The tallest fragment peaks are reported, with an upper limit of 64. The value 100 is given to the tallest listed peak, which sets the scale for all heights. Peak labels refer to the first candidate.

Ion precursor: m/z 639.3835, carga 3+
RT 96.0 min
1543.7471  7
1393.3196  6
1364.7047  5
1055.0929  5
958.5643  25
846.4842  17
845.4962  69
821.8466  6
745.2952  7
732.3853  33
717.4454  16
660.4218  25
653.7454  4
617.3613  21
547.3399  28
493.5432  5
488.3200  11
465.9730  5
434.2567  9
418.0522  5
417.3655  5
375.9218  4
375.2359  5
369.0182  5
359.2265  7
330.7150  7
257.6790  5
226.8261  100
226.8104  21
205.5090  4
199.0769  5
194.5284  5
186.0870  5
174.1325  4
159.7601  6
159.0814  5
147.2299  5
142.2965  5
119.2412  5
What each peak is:
- internal GQ, 186.0870
- y3, 375.2359
- b1, 434.2567
- y4, 488.3200
- b2, 547.3399
- y5, 617.3613
- b3, 660.4218
- b4, 717.4454
- y6, 732.3853
- b5, 845.4962
- y8, 958.5643
Putative IDs:
  [TMTpro]-ELLGQLLLDEIVTR, 99%
Formula: C80[13C]7H151N19[15N]2O26; Explained intensity: 48%; Bonds covered: 10 of 13

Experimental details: Digestion protease: trypsin. MS instrument: Orbitrap Fusion Lumos.